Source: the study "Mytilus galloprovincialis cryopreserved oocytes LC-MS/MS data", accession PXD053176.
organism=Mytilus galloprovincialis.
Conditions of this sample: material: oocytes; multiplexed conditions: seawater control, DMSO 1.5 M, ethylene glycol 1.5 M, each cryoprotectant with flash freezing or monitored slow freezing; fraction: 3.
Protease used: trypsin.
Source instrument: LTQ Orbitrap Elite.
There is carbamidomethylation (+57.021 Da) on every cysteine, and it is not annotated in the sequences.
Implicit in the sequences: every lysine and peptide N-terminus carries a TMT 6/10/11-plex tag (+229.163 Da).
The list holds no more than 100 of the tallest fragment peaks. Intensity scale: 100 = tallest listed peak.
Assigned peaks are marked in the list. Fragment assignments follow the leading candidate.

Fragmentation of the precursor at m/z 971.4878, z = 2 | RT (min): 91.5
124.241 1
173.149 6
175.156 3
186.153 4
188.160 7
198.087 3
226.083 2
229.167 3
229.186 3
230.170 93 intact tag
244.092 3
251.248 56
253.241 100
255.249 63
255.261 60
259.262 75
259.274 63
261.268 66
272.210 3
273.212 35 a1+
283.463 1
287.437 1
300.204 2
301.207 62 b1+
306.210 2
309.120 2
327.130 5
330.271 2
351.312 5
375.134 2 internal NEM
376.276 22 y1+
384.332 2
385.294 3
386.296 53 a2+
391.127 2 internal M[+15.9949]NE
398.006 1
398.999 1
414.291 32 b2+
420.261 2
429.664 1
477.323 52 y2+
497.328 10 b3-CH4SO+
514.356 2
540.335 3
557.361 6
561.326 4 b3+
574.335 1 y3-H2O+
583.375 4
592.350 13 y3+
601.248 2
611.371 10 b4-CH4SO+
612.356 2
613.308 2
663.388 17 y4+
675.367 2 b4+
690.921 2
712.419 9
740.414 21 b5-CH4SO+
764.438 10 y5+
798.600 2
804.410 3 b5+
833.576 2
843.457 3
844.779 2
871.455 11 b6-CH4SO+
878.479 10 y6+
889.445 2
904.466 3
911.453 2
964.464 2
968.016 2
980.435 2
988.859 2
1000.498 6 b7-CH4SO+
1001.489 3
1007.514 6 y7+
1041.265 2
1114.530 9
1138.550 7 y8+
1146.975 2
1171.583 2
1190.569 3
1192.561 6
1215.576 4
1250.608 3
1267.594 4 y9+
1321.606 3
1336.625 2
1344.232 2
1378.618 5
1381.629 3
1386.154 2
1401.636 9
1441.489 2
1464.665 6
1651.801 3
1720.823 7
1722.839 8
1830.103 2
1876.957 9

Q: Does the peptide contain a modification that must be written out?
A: Yes, it is modified: oxidation on M3.

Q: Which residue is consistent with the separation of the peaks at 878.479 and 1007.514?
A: For a gap of 129.035, the match is glutamate (E), with residue mass 129.043.

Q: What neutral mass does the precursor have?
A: Mass (neutral) 1940.961 Da, computed as (m/z − 1.00728) × 2.

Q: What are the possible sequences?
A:
1. AIM[+15.9949]NEMENTADTK, secure

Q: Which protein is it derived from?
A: ATP synthase subunit gamma (MGAL_10B036546, A0A8B6GU32), residues 109 to 121 (other genes whose proteins hold it: 1).

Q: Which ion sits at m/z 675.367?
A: The peak at m/z 675.367 is the ion b4+, which here means the first 4 residues (AIMN), charge 1+.

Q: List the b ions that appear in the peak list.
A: b1, b2, b3, b4 and b5.